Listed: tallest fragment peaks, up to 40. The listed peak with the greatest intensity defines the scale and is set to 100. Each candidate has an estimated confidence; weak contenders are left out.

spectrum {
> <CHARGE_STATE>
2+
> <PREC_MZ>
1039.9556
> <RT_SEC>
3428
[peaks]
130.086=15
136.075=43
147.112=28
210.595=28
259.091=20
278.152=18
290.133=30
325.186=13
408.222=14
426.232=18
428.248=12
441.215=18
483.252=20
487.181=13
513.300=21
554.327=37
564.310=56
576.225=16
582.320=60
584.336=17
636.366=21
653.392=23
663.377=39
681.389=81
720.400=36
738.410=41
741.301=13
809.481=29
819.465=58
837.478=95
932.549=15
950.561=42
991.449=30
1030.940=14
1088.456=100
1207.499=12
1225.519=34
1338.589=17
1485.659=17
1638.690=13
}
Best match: EEYTAFLHPEEYEYMK
Estimated confidence: 0.99
Modifications: none
Precursor mass error: -0.6 ppm
Intensity explained: 33%
Cleavages seen: 8 of 15
Explained peaks:
y(1)-NH3: 130.086
Imm-Y: 136.075
y(1): 147.112
b(2): 259.091
y(2): 278.152
y(3): 441.215
b(5)-H2O: 576.225
b(6): 741.301
b(8): 991.449
p-H2O^2: 1030.940
y(8): 1088.456
y(9)-H2O: 1207.499
y(9): 1225.519
y(10): 1338.589
y(11): 1485.659
b(13): 1638.690

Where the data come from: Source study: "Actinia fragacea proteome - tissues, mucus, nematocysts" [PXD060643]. The sample material stems from Actinia fragacea. The sample: extract: SDT buffer protein extract, trypsin digest. The proteins were cleaved with trypsin. The instrument was Q Exactive HF.